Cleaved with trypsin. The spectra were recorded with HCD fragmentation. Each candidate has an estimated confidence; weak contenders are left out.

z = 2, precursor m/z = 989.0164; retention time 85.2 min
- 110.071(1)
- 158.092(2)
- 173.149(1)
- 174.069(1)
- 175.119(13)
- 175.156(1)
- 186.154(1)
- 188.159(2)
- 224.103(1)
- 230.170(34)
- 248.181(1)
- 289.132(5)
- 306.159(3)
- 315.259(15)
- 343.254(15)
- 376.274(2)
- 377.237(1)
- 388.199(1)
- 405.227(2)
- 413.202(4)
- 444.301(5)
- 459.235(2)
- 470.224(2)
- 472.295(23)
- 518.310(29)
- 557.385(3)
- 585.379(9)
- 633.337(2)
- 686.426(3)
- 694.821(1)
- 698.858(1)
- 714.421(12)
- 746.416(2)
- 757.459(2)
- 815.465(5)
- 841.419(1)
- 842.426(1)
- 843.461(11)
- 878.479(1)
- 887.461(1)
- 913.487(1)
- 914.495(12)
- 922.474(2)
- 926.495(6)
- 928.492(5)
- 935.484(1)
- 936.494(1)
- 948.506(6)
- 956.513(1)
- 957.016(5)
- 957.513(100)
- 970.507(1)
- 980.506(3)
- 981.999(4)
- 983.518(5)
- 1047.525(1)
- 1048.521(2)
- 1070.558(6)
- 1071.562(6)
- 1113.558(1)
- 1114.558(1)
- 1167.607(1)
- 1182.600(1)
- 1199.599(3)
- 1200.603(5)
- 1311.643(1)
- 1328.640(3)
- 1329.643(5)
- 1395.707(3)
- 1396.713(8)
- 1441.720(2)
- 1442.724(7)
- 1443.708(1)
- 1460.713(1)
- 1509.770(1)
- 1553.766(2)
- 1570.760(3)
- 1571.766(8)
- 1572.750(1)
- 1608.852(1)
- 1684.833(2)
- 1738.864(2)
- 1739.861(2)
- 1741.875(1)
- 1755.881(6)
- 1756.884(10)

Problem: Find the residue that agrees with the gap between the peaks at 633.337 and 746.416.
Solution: With a residue mass of 113.084, leucine or isoleucine (L/I) matches the gap of 113.079.

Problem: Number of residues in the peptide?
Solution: Peptide length = 15 residues.

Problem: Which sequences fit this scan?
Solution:
1. (+229.16)-IELEEM(+15.99)GPSLDLVMR, probability 99%

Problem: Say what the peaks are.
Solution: 230.170: tag ion, 518.310: y4, 472.295: b2, 343.254: b1, 315.259: a1, 175.119: y1, 714.421: b4, 843.461: b5, 585.379: b3, 1071.562: y10-CH4SO isotope, 1070.558: y10-CH4SO, 926.495: b6-CH4SO, 815.465: a5, 957.016: precursor-CH4SO++, 983.518: b7-CH4SO, 444.301: a2, 289.132: y2-NH3, 413.202: internal PSLD, 686.426: a4, 1199.599: y11-CH4SO, 557.385: a3, 1395.707: b11-CH4SO, 1328.640: y12-CH4SO, 306.159: y2, 980.506: precursor-NH3++, 633.337: y5, 405.227: y3, 746.416: y6, 158.092: y1-NH3, 388.199: y3-NH3, 1047.525: b7, 913.487: y8-NH3, 1167.607: b9-CH4SO, 970.507: y9-NH3